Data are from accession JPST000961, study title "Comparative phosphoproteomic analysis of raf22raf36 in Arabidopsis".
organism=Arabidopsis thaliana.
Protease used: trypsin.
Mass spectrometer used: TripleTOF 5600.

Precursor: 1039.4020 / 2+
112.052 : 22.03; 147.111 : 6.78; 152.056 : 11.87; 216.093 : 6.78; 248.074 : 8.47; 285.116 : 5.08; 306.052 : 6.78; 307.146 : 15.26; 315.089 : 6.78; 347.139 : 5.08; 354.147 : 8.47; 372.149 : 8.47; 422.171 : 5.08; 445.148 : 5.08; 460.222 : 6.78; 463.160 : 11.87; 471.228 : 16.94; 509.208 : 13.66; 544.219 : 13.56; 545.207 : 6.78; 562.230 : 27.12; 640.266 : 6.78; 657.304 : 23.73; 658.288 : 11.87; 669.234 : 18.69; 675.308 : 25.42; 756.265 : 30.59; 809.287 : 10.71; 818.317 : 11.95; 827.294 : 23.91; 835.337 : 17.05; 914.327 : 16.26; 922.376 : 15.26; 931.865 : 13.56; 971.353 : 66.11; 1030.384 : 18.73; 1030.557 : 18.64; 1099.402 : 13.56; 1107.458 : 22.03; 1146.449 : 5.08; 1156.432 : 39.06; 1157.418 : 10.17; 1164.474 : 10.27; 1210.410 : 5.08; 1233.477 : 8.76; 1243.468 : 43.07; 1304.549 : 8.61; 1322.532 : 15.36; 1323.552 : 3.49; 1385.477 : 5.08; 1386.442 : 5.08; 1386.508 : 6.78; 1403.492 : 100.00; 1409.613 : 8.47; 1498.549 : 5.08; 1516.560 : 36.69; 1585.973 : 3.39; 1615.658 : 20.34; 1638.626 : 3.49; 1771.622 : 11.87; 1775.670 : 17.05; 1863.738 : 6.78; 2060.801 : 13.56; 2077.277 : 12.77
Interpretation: NTSC[+57.0215]VIC[+57.0215]SGQGSASC[+57.0215]SDC[+57.0215]K (99%)
Mods: carbamidomethylation on C4, carbamidomethylation on C7, carbamidomethylation on C15 and carbamidomethylation on C18 | Elemental formula: C76H128N26O34S4 | Monoisotopic mass: 2076.7969 Da | Cleavages seen: 17 of 18 | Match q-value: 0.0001 | Precursor neutral mass: 2076.789 Da | Stretches of unproven order: N1-T2
Matched peaks:
112.052 : 22.03 "?"; 147.111 : 6.78 "y1"; 152.056 : 11.87 "?"; 216.093 : 6.78 "?"; 248.074 : 8.47 "?"; 285.116 : 5.08 "b3-H2O"; 306.052 : 6.78 "?"; 307.146 : 15.26 "y2"; 315.089 : 6.78 "?"; 347.139 : 5.08 "internal SC[+57.0215]V"; 354.147 : 8.47 "?"; 372.149 : 8.47 "?"; 422.171 : 5.08 "y3"; 445.148 : 5.08 "b4-H2O"; 460.222 : 6.78 "internal SC[+57.0215]VI"; 463.160 : 11.87 "b4"; 471.228 : 16.94 "?"; 509.208 : 13.66 "y4"; 544.219 : 13.56 "b5-H2O"; 545.207 : 6.78 "b5-NH3"; 562.230 : 27.12 "b5"; 640.266 : 6.78 "?"; 657.304 : 23.73 "b6-H2O"; 658.288 : 11.87 "b6-NH3"; 669.234 : 18.69 "y5"; 675.308 : 25.42 "b6"; 756.265 : 30.59 "y6"; 809.287 : 10.71 "y7-H2O"; 818.317 : 11.95 "b7-NH3"; 827.294 : 23.91 "y7"; 835.337 : 17.05 "b7"; 914.327 : 16.26 "y8"; 922.376 : 15.26 "b8"; 931.865 : 13.56 "y17++"; 971.353 : 66.11 "y9"; 1030.384 : 18.73 "prec-H2O++"; 1030.557 : 18.64 "?"; 1099.402 : 13.56 "y10"; 1107.458 : 22.03 "b10"; 1146.449 : 5.08 "b11-H2O"; 1156.432 : 39.06 "y11"; 1157.418 : 10.17 "?"; 1164.474 : 10.27 "b11"; 1210.410 : 5.08 "?"; 1233.477 : 8.76 "b12-H2O"; 1243.468 : 43.07 "y12"; 1304.549 : 8.61 "b13-H2O"; 1322.532 : 15.36 "b13"; 1323.552 : 3.49 "?"; 1385.477 : 5.08 "y13-H2O"; 1386.442 : 5.08 "?"; 1386.508 : 6.78 "?"; 1403.492 : 100.00 "y13"; 1409.613 : 8.47 "?"; 1498.549 : 5.08 "y14-H2O"; 1516.560 : 36.69 "y14"; 1585.973 : 3.39 "?"; 1615.658 : 20.34 "y15"; 1638.626 : 3.49 "b16-H2O"; 1771.622 : 11.87 "?"; 1775.670 : 17.05 "y16"; 1863.738 : 6.78 "?"; 2060.801 : 13.56 "?"; 2077.277 : 12.77 "?"